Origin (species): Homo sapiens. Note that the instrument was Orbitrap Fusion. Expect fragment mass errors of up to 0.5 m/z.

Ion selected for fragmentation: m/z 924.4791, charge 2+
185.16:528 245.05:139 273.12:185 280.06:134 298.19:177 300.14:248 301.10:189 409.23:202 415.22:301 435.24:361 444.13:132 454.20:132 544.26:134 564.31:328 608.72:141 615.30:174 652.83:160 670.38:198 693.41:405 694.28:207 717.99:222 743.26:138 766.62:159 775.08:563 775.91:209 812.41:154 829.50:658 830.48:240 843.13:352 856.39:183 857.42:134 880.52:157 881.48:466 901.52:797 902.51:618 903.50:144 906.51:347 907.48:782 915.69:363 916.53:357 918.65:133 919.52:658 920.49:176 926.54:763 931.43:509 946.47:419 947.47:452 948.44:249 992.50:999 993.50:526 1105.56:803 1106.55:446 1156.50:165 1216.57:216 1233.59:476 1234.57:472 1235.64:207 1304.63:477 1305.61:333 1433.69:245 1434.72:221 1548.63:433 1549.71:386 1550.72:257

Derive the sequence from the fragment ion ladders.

With a charge of 2+, the precursor at m/z 924.4791 amounts to 1846.944 Da as a neutral molecule.

y-ion ladder, read starting at the C-terminus, from H2O plus a proton (19.018):
y ion 185.16: +166.14 = residues left unassigned
y ion 298.19: +113.03 = L/I
y ion 435.24: +137.05 = H
y ion 564.31: +129.07 = E
y ion 693.41: +129.10 = E
y ion 829.50: +136.09 = residues left unassigned
y ion 992.50: +163.00 = Y
y ion 1105.56: +113.06 = L/I
y ion 1233.59: +128.03 = K/Q
y ion 1304.63: +71.04 = A
y ion 1433.69: +129.06 = E
y ion 1548.63: +114.94 = D
Last y ion to whole peptide (MH+): 299.32 = possibly L/I + W

The b ions, taken from the N-terminus, build up from a proton (1.007):
b2 300.14: +299.13 = possibly L/I + W
b3 415.22: +115.08 = D
b4 544.26: +129.04 = E
b5 615.30: +71.04 = A
b6 743.26: +127.96 = K/Q
b7 856.39: +113.13 = L/I

Reading, N- to C-terminus: [gap 299.13]DEA(K/Q)LY[gap 136.09]EEHL[gap 166.14] (unresolved stretches are given as masses). I and L are not distinguished.

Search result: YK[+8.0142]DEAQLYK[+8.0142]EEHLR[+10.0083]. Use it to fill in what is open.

Gap 299.13 -> YK[+8.0142] (299.172)
Gap 136.09 -> K[+8.0142] (136.109)
Gap 166.14 -> R[+10.0083] (166.109)
The whole peptide comes to 1846.942 Da, against 1846.944 measured.

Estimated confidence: very strong, 99%
Peak annotations: {"y1": 185.16, "y2-18": 280.06, "y2": 298.19, "b2": 300.14, "b3": 415.22, "y3": 435.24, "b4": 544.26, "y4": 564.31, "b5": 615.30, "y10^2": 652.83, "y5": 693.41, "y5 iso1": 694.28, "b6": 743.26, "y12^2": 775.08, "y6-17": 812.41, "y6": 829.50, "y6 iso1": 830.48, "y13^2": 843.13, "b7": 856.39, "precursor-18^2": 915.69, "y7": 992.50, "y7 iso1": 993.50, "y8": 1105.56, "y8 iso1": 1106.55, "y9-17": 1216.57, "y9": 1233.59, "y10": 1304.63, "y10 iso1": 1305.61, "y11": 1433.69, "y11 iso1": 1434.72, "y12": 1548.63, "y12 iso1": 1549.71}